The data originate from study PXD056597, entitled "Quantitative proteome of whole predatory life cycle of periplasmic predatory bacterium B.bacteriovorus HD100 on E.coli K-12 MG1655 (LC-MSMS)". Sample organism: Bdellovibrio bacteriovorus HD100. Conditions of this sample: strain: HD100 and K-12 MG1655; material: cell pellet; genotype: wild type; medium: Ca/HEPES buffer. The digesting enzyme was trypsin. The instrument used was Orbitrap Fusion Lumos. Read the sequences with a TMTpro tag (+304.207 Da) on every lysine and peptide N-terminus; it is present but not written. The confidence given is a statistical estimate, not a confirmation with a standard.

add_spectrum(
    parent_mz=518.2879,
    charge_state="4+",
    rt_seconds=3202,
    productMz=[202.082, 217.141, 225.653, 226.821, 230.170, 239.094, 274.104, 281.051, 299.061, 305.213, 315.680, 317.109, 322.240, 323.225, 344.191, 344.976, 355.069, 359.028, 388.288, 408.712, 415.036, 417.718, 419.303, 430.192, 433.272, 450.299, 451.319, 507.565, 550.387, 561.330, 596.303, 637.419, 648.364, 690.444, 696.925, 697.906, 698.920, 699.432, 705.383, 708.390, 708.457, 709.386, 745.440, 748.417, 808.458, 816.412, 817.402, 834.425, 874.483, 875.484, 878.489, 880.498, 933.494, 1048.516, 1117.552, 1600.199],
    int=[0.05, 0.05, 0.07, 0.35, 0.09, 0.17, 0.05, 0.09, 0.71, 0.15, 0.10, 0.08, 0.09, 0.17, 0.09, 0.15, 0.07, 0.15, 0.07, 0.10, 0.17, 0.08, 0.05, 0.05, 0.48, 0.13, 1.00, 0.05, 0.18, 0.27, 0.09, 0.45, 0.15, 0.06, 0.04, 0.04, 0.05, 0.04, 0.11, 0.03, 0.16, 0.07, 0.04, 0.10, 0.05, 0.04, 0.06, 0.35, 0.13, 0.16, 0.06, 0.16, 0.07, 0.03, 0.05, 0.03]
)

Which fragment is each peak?
451.319  y_1 +K
550.387  y_2 +V
637.419  y_3 +S
708.457  y_4 +A
433.272  b_1 +Q
561.330  b_2 +Q
648.364  b_3 +S
705.383  b_4 +G
834.425  b_5 +E
933.494  b_6 +V
1048.516  b_7 +D
690.444  y_4-H2O
816.412  b_5-H2O
817.402  b_5-NH3
1117.552  b_8-H2O
202.082  int SN
274.104  int SGE
317.109  int DSN
430.192  int DSNL
305.213  intact tag

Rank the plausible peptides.
QQSGEVDSNLASVK
Probability: 99%

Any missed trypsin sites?
There are none.

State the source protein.
Outer membrane protein beta-barrel domain-containing protein (Bd0293, Q6MR08), residues 41 to 54.